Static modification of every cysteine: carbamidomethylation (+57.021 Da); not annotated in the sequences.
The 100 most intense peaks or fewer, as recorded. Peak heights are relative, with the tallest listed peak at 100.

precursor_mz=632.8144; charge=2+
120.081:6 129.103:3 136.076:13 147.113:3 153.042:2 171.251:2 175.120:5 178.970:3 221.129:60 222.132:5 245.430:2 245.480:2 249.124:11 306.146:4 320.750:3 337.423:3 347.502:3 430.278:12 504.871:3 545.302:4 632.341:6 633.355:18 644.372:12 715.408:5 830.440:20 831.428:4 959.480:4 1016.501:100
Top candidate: TFGEDAVN[Deamidated]VGVR
Probability correct: 0.99
PTMs: deamidation on N8
Intensity explained: 78%
Protein's organism: Trichoplusia ni
Explained peaks: y1 at 175.120 | y4 at 430.278 | y5 at 545.302 | y6 at 644.372 | y7 at 715.408 | y8 at 830.440 | y9 at 959.480 | y10 at 1016.501 | b2 at 249.124 | b3 at 306.146 | a2 at 221.129 | immonium F at 120.081 | a2 iso1 at 222.132

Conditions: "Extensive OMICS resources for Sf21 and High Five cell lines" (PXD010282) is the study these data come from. Species in the dataset: Spodoptera frugiperda and Trichoplusia ni. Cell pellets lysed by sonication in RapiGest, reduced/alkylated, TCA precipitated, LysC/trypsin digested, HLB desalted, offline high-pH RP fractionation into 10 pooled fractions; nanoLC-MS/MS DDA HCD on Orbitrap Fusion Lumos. The enzyme used for digestion was trypsin. Peaks come from MaxQuant's processed lists, in which most multiply charged fragments are given as 1+.